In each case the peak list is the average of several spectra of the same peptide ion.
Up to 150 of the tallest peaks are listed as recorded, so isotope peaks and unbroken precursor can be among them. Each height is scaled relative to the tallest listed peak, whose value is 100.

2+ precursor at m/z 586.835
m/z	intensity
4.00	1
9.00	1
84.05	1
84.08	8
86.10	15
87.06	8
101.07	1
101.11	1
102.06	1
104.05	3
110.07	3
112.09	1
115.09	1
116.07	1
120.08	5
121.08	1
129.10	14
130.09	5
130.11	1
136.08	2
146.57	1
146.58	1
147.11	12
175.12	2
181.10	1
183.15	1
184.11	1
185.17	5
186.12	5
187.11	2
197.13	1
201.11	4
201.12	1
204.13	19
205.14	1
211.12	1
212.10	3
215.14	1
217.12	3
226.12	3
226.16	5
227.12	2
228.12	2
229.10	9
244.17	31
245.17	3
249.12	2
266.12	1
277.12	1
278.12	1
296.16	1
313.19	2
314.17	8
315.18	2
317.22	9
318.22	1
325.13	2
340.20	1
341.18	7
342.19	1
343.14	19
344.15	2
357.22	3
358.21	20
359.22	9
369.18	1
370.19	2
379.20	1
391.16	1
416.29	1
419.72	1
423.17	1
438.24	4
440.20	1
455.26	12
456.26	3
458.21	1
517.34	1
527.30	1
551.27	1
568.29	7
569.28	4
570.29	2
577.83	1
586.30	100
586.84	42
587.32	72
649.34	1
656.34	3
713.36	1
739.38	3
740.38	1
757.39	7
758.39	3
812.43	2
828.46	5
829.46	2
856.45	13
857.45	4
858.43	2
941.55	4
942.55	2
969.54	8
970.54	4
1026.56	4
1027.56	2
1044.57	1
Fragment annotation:
y1: 147.11
y2: 204.13
y3: 317.22
y4: 416.29
y5: 517.34
b5: 527.30
b6: 656.34
b7: 757.39
b7^2: 379.20
b8: 856.45
b9: 969.54
b10: 1026.56
y1-H2O: 129.10
y1-NH3: 130.09
y2-H2O: 186.12
y2-NH3: 187.11
b2-NH3: 211.12
b7-H2O: 739.38
b7-H2O^2: 370.19
b8-H2O^2: 419.72
a8: 828.46
a9: 941.55
precursor-H2O^2: 577.83
precursor^2: 586.84
internal REVA: 456.26
imm. E-H2O: 84.05
imm. K-NH3: 84.08
imm. L/I: 86.10
imm. K: 101.11
imm. E: 102.06
imm. R-NH3: 112.09
y1-H2O M+1: 130.11
y2 M+1: 205.14
y3 M+1: 318.22
b7-H2O M+1: 740.38
b7 M+1: 758.39
a8 M+1: 829.46
b8 M+1: 857.45
a9 M+1: 942.55
b9 M+1: 970.54
b10 M+1: 1027.56
First choice: AREVAETVLGK [secure]
Mods: none; Molecular formula: C50H89N15O17; Calculated mass: 1171.6561 Da; Share of listed intensity explained: 35%; Cleavages seen: 6 of 10; Protein: tRNA modification GTPase MnmE (mnmE, P25522); Residues: 29-39; Organism: Escherichia coli; Order taken from the database: A1-A5

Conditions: The sample was taken from Escherichia coli. Fragmentation: HCD.